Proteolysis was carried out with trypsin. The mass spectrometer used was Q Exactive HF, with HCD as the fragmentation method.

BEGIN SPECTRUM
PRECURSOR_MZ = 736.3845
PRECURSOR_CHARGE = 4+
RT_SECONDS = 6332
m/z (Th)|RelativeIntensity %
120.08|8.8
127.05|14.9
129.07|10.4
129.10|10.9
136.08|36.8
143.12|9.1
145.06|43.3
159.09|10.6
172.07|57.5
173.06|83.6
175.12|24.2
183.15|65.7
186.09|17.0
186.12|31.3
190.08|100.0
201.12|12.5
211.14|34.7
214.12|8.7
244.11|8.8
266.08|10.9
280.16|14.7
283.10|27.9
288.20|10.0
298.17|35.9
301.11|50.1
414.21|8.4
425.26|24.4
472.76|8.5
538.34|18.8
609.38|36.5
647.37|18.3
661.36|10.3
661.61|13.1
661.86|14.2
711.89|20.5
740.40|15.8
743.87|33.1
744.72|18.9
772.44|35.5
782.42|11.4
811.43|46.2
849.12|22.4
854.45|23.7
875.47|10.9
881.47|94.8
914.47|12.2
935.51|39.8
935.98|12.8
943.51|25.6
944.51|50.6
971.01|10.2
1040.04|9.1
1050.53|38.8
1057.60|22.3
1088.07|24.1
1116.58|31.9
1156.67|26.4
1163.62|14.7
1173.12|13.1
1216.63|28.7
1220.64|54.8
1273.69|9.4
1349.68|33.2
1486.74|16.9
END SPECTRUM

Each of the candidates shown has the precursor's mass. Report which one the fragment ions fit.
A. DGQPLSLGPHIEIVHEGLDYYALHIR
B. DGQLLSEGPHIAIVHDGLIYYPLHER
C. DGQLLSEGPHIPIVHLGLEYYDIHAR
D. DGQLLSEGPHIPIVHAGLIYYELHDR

Result: A, DGQPLSLGPHIEIVHEGLDYYALHIR. In terms of matched b and y ions, the counts are 26 for A, 4 for B, 7 for C and 7 for D.

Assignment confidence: 99%
Marked peaks: Y immonium = 136.08, a2 = 145.06, b2 = 173.06, y1 = 175.12, PL-CO internal = 183.15, GQ internal = 186.09, LS internal = 201.12, PL internal = 211.14, PLS-H2O internal = 280.16, b3-H2O = 283.10, y2 = 288.20, PLS internal = 298.17, b3 = 301.11, y3 = 425.26, y4 = 538.34, y5 = 609.38, y23++++ = 661.36, y23++++ iso1 = 661.61, y23++++ iso2 = 661.86, y12++ = 743.87, y19+++ = 744.72, y6 = 772.44, y20+++ = 782.42, y21+++ = 811.43, y22+++ = 849.12, y23+++ = 881.47, y15++ = 914.47, y7 = 935.51, y16++ = 971.01, y8 = 1050.53, y18++ = 1088.07, y19++ = 1116.58, y9 = 1163.62, y20++ = 1173.12, y21++ = 1216.63, y10 = 1220.64, y11 = 1349.68, y12 = 1486.74